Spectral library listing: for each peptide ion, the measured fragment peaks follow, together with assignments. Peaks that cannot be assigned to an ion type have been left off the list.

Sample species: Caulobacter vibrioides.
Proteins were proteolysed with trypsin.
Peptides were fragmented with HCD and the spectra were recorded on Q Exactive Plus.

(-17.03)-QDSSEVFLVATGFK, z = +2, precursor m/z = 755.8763
120.081 443 imm F
129.102 143 y(1)-H2O
147.112 143 y(1)
199.071 999 a(2)
217.081 331 int(SE)
286.103 101 a(3)
294.180 315 y(2)
383.120 455 b(4)-H2O
401.132 176 b(4)
452.250 356 y(4)
512.161 474 b(5)-H2O
523.288 620 y(5)
530.172 310 b(5)
611.228 97 b(6)-H2O
622.354 372 y(6)
629.242 322 b(6)
735.438 484 y(7)
882.508 997 y(8)
981.574 417 y(9)
Certainty: very high, 98%

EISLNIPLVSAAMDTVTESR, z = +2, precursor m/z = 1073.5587
201.124 39 int(IS)
228.134 93 int(LN)
262.151 32 y(2)
312.155 93 b(3)-H2O
315.166 116 int(SLN)
330.165 38 b(3)
397.244 26 int(PLVS)
428.249 39 int(ISLN)
539.281 47 b(5)-H2O
540.267 56 b(5)-NH3
557.294 110 b(5)
652.364 54 b(6)-H2O
670.376 94 b(6)
692.353 74 y(6)
738.871 45 y(14) 2+
807.386 31 y(7)
1167.532 194 y(11)
1266.593 98 y(12)
1476.734 999 y(14)
1589.809 47 y(15)
1703.875 34 y(16)
Certainty: very high, 99%

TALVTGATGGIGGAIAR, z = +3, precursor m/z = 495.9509
145.097 309 a(2)
173.092 340 b(2)
175.119 146 y(1)
246.156 87 y(2)
286.175 204 b(3)
349.199 61 y(8)-NH3 2+
359.239 161 y(3)
430.274 47 y(4)
487.296 248 y(5)
544.319 999 y(6)
714.423 84 y(8)
771.446 165 y(9)
872.488 66 y(10)
Certainty: very high, 99%